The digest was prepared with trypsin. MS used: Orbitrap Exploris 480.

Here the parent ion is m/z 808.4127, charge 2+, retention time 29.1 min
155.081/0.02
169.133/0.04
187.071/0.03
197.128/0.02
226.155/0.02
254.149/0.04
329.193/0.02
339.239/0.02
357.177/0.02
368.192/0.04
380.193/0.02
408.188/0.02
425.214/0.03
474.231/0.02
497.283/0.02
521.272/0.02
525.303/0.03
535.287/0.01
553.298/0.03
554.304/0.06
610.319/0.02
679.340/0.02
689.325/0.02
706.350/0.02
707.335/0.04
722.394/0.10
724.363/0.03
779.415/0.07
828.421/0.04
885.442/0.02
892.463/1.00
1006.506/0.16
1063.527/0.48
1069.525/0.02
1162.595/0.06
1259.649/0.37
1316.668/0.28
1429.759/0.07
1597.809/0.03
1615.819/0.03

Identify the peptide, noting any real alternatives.
GEIGPVGNPGPSGPAGPR, very high, 99%

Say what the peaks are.
155.081 int GP
169.133 int PV-CO
187.071 b2+
197.128 int PV
254.149 int GPV
329.193 y3+
357.177 b4+
368.192 int PVGN
497.283 y5+
525.303 a6+
535.287 b6-H2O+
553.298 b6+
554.304 y6+
610.319 b7+
706.350 b8-H2O+
707.335 b8-NH3+
724.363 b8+
892.463 y10+
1006.506 y11+
1063.527 y12+
1162.595 y13+
1259.649 y14+
1316.668 y15+
1429.759 y16+
1615.819 parent+

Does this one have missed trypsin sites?
Zero missed sites.